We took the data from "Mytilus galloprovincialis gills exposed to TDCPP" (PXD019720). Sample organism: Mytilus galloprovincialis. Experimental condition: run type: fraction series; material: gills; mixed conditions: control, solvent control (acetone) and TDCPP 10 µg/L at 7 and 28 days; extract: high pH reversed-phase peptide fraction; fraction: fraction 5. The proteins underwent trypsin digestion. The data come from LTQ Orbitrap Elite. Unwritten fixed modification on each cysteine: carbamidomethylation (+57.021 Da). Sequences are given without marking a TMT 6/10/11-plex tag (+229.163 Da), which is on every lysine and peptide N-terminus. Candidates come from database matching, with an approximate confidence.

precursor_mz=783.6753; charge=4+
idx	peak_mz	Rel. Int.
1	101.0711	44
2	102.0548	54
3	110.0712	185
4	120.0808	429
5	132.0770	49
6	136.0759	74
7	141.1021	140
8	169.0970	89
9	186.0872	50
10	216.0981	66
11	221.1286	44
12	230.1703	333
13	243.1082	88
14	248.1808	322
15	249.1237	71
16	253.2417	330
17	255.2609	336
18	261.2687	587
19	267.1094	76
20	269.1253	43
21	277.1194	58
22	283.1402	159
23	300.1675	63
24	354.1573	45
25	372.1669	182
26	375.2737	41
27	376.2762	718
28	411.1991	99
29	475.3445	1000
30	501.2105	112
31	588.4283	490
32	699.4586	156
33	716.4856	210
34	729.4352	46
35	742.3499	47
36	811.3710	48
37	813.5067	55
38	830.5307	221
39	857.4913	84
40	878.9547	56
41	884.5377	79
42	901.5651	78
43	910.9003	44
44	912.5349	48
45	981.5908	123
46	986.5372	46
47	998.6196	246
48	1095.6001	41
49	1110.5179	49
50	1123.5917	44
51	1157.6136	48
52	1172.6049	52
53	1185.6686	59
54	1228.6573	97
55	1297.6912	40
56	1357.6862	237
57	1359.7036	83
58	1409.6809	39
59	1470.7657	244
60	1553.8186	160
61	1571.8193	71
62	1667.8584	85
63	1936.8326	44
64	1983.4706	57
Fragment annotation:
- y1 +K, 376.2762
- y2 +V, 475.3445
- y3 +L, 588.4283
- y4 +Q, 716.4856
- y5 +N, 830.5307
- y6 +A, 901.5651
- y7 +P, 998.6196
- b8, 1157.6136
- b9 +A, 1228.6573
- b10 +E, 1357.6862
- b11 +I, 1470.7657
- b12 +T, 1571.8193
- b14²⁺ +NA, 878.9547
- y4-NH3, 699.4586
- y5-NH3, 813.5067
- y6-NH3, 884.5377
- y7-NH3, 981.5908
- b12-H2O, 1553.8186
- b13-H2O, 1667.8584
- internal PA-CO, 141.1021
- internal PA, 169.0970
- internal NA, 186.0872
- internal TN, 216.0981
- internal TF-CO, 221.1286
- internal NQ, 243.1082
- internal TF, 249.1237
- internal HE, 267.1094
- internal FE, 277.1194
- internal PAN, 283.1402
- internal PANQ, 411.1991
- Q immonium, 101.0711
- E immonium, 102.0548
- H immonium, 110.0712
- F immonium, 120.0808
- Y immonium, 136.0759
- tag ion, 230.1703
Possible peptides:
- AYHEQLSVAEITNATFEPANQLVK - 99%
PTMs: only the fixed ones
Chemical formula: C135[13C]8H225N33[15N]2O43
Calculated mass: 3130.6705 Da
Precursor error: +0.5 ppm
Bond coverage: 13 of 23
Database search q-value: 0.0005
Taxon: Mytilus galloprovincialis
Precursor neutral mass: 3130.672 Da